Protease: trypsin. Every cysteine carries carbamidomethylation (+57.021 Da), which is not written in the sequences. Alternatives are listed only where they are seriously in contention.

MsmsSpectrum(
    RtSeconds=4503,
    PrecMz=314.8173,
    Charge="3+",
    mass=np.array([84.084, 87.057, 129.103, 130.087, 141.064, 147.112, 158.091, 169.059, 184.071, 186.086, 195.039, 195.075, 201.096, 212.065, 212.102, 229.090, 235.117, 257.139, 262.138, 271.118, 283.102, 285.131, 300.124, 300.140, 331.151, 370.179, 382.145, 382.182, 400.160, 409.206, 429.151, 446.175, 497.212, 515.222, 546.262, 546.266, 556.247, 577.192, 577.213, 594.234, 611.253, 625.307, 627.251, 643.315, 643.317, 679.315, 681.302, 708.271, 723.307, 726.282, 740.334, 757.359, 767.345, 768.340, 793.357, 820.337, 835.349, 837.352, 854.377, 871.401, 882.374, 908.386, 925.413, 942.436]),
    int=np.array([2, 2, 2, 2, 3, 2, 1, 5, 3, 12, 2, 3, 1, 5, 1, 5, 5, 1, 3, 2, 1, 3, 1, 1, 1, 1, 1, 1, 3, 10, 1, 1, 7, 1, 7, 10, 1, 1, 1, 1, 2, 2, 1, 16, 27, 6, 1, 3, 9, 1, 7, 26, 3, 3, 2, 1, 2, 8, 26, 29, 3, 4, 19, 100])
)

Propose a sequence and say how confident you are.
ANNPHFDK, almost certain

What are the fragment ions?
precursor at 942.436, y7 at 871.401, y5 at 643.317, y6 at 757.359, y7-NH3 at 854.377, b2 at 186.086, y4 at 546.266, y3 at 409.206, y6-NH3 at 740.334, internal PHFD at 497.212, b2-NH3 at 169.059, internal HFD at 400.160, y2 at 262.138, y1 at 147.112, y1-H2O at 129.103, y5-H2O at 625.307, y1-NH3 at 130.087, b3-NH3 at 283.102, y6-H2O++ at 370.179, internal PHF at 382.182, a2 at 158.091, b6 at 681.302

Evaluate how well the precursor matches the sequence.
The calculated value is m/z 314.8191, and the resulting error is -5.8 ppm.